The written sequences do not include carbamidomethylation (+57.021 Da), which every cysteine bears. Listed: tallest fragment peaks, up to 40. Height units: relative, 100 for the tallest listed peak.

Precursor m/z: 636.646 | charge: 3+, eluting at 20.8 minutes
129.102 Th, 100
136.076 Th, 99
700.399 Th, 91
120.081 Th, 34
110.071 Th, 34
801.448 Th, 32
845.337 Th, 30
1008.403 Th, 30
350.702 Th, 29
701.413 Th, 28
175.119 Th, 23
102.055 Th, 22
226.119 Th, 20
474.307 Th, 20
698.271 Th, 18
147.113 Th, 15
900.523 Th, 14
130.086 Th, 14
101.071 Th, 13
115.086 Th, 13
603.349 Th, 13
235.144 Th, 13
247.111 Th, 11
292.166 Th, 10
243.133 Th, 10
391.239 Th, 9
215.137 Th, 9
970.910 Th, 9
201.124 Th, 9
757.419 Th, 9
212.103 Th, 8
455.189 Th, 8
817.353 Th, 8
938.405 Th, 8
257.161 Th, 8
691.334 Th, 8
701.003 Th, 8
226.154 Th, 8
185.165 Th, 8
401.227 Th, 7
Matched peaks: 175.119 = y1 +R, 474.307 = y4 +TVV, 603.349 = y5 +E, 700.399 = y6 +P, 350.702 = y6 2+, 801.448 = y7 +T, 401.227 = y7 2+, 900.523 = y8 +V, 455.189 = b4, 698.271 = b6 +QD, 845.337 = b7 +F, 1008.403 = b8 +Y, 257.161 = y2-NH3, 817.353 = a7, 201.124 = internal VT, 101.071 = Q immonium, 102.055 = E immonium, 110.071 = H immonium, 120.081 = F immonium, 136.076 = Y immonium
First choice: STHEQDFYVTPETVVR, confident, 99%
Modified residues: none
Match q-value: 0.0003
Neutral mass: 1906.916 Da

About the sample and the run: The digestion used trypsin. Data were collected on Orbitrap Exploris 480.